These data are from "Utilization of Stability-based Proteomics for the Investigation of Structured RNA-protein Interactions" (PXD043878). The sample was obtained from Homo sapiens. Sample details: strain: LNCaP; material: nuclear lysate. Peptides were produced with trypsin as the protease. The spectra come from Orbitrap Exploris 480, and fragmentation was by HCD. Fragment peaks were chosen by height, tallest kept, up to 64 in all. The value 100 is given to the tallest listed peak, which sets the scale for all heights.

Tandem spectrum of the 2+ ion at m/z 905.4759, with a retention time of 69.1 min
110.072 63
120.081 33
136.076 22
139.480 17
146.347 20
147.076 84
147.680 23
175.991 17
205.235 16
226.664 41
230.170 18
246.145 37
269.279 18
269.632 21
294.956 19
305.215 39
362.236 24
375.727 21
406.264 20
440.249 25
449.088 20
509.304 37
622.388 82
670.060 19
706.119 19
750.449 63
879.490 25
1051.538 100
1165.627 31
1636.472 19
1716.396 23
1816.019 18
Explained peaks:
mz,ion
120.081,imm. F
147.076,y1
246.145,y2
305.215,tag ion
362.236,b1
509.304,b2
622.388,b3
750.449,b4
879.490,b5
1051.538,b7
Peptide call: (+304.21)-GFLQEGDLISAEVQ, probability 99%
Modifications: a TMTpro tag on the N-terminus | Formula: C74[13C]7H129N17[15N]2O27 | Explained intensity: 51% | Protein match: Exosome complex component RRP4 (EXOSC2, Q13868) | Residues: 133-146 | Peptide ends: one end was not made by the enzyme | Order taken from the database: G6-D7, L8-E12